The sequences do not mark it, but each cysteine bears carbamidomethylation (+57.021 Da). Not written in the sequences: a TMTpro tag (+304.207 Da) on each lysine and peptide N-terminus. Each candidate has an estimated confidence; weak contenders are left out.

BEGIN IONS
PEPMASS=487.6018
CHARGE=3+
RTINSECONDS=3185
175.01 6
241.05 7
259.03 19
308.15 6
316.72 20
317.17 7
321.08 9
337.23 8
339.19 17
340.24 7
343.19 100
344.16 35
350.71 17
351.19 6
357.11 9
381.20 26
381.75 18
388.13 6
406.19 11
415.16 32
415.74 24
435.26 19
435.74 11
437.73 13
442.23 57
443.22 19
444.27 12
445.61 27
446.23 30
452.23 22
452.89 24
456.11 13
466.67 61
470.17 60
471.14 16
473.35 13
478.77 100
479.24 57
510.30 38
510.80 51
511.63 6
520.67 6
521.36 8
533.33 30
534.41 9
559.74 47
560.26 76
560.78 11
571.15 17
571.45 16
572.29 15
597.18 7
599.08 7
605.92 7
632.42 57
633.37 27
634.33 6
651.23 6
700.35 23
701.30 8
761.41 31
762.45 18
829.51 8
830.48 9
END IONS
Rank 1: EVVEEEVPAR
Confidence: almost certain, 99%
PTMs: only the fixed ones; Error: -0.5 ppm; Intensity explained: 41%; Bonds covered: 7 of 9; Precursor neutral mass: 1459.784 Da; Order not fixed by the main ion series: E1-V2, P8-A9
Fragment annotation: y3 (343.19) | b7^2 (560.26) | b3 (632.42) | y4 (442.23) | b6^2 (510.30) | y7^2 (415.16) | b4 (761.41) | b2 (533.33) | b5^2 (446.23) | b3 isotope (633.37) | y6 (700.35) | y4 isotope (443.22) | b4 isotope (762.45) | y6^2 (350.71) | y5 (571.45) | a1 or y7-18^2 (406.19) | b2 isotope (534.41) | y6 isotope (701.30) | y7 (829.51) | y1 (175.01)

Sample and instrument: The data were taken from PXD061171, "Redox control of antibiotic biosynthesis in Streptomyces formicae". Organism(s): Streptomyces formicae. Recorded for this sample: material: whole-cell biomass; medium: SFM agar; time: 5 days growth. The peptides come from proteins digested with trypsin. Note that the data were acquired on Orbitrap Eclipse with CID fragmentation. Low-resolution MS/MS; allow 0.5 m/z on fragment masses.